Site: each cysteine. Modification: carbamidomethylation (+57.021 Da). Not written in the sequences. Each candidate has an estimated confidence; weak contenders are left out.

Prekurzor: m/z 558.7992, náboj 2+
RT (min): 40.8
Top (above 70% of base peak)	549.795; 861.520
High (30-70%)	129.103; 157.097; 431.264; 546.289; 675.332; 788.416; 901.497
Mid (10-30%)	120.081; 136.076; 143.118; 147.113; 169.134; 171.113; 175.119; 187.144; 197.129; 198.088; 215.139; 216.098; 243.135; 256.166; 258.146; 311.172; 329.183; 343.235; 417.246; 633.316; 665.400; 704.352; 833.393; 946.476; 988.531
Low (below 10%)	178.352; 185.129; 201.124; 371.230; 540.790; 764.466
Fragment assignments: 175.119 = y1+, 417.246 = y3+, 546.289 = y4+, 675.332 = y5+, 788.416 = y6+, 901.497 = y7+, 988.531 = y8+, 216.098 = b2+, 329.183 = b3+, 198.088 = b2-H2O+, 311.172 = b3-H2O+, 549.795 = precursor-H2O++
First choice: QSLLEEIER
Probability correct: 0.99
Elemental formula: C47H81N13O18
Monoisotopic mass: 1115.5823 Da
Intensity explained: 40%
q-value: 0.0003
Observed mass: 1115.584 Da
Order not fixed by the main ion series: I7-E8

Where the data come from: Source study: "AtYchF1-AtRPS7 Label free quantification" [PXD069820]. The sample under study is from Arabidopsis thaliana. Proteins were proteolysed with trypsin. Note that the data were acquired on Orbitrap Fusion Lumos with HCD fragmentation.